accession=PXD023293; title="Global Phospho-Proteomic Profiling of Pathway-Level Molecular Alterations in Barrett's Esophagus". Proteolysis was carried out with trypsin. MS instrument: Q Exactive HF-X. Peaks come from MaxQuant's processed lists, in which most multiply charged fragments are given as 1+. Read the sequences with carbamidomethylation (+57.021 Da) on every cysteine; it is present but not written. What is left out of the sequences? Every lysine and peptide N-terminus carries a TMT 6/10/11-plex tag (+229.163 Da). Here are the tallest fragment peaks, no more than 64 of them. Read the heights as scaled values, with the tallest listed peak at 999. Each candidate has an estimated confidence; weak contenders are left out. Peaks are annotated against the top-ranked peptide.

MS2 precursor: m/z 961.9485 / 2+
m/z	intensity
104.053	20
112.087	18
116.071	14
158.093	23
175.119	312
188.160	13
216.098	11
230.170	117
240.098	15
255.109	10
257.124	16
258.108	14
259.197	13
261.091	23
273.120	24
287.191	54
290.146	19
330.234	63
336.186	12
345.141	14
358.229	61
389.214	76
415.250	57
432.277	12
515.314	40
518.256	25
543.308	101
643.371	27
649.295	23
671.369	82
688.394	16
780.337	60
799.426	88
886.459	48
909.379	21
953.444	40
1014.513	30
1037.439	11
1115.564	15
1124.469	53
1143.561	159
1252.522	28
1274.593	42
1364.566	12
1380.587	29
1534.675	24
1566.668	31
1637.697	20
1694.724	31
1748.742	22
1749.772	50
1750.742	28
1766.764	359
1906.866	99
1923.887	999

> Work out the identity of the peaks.
104.053  imm(M)
112.087  imm(R-NH3)
158.093  y1-NH3
175.119  y1
216.098  QS internal
230.170  whole tag
240.098  QE-H2O internal
257.124  QQ internal
258.108  QE internal
259.197  a1
261.091  EM internal
273.120  y2-NH3
287.191  b1
290.146  y2
330.234  a2
345.141  SQE internal
358.229  b2
389.214  y3
415.250  b3
515.314  a4
518.256  y4
543.308  b4
643.371  a5
649.295  y5
671.369  b5
780.337  y6
799.426  b6
886.459  b7
909.379  y7
1014.513  b8
1037.439  y8
1115.564  a9
1124.469  y9
1143.561  b9
1252.522  y10
1274.593  b10
1380.587  y11
1534.675  b12

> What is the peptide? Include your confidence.
GAGQQQSQEMMEVDR
Confidence: secure, 99%

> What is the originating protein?
Protein phosphatase 1 regulatory subunit 7 (PPP1R7, Q15435), residues 6 to 20.

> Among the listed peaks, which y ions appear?
y1, y2, y3, y4, y5, y6, y7, y8, y9, y10 and y11.

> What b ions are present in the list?
b1, b2, b3, b4, b5, b6, b7, b8, b9, b10 and b12.